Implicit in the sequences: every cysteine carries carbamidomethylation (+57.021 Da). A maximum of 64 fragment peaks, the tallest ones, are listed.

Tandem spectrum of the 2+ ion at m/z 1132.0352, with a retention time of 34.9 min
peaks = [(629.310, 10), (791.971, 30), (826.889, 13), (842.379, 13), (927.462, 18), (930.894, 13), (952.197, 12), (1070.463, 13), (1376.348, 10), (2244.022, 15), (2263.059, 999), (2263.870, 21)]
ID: VDEIATDVDKTPHAWYFQQ
Estimated confidence: 60%
Alternative assignments: none in contention
Assignments:
  2263.059 prec
  842.379 y6
  629.310 b6

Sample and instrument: Organisms in this study: Saccharomyces cerevisiae and Escherichia coli str. K-12 substr. W3110. The study develops a workflow to enrich newly synthesised proteins labelled by BONCAT (azidohomoalanine) using click chemistry and streptavidin affinity capture for metaproteomics. It was tested on a mixture of AHA-labelled E. coli shifted from glucose to lactose and unlabelled yeast. It was then applied to a laboratory biogas reactor community shifted from glucose to ethanol. Experimental condition: extract: newly synthesised protein eluate (amino acid-blocked streptavidin beads). Proteins were proteolysed with trypsin. Instrument: Bruker Daltonics timsTOF series.